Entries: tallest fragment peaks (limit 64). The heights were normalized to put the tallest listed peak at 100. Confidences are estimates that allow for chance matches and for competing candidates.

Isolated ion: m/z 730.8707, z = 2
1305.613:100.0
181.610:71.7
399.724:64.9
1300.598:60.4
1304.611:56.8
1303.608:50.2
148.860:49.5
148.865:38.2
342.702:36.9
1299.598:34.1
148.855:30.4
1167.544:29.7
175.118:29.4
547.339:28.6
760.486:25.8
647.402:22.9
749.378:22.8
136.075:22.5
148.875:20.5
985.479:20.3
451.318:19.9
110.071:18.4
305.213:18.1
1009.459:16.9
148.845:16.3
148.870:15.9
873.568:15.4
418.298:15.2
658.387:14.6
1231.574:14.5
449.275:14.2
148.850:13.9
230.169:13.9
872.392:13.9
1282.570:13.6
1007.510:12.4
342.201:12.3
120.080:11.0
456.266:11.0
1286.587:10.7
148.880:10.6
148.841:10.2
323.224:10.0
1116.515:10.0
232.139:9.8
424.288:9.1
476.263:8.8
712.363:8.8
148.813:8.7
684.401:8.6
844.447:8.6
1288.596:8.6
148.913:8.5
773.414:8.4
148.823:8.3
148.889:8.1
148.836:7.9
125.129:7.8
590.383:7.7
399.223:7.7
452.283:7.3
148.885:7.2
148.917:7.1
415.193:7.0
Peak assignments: 175.118: y1, 232.139: y2, 476.263: y4, 749.378: y6, 1009.459: y8, 452.283: b1, 712.363: b3, 872.392: b4, 985.479: b5, 1116.515: b6, 424.288: a1, 120.080: imm(F), 305.213: cleaved tag
Top candidate: (+304.21)-FMEC(+57.02)LMIGR
Match confidence: 0.90
Modifications: a TMTpro tag on the N-terminus and carbamidomethylation on C4
Monoisotopic mass: 1459.7310 Da
Error: -2.9 ppm
Share of listed intensity explained: 14%
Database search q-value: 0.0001
Protein match: Integrator complex subunit 3 (INTS3, Q68E01)
Position in protein: 245-253
Measured neutral mass: 1459.727 Da
Stretches of unproven order: M2-E3

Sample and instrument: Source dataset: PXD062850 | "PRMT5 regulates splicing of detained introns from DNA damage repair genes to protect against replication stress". The sample is from Homo sapiens. Sample conditions: material: Merkel cell carcinoma cells. Protease for the digest: trypsin. Mass spectrometer: Orbitrap Eclipse. Fragmentation method: HCD.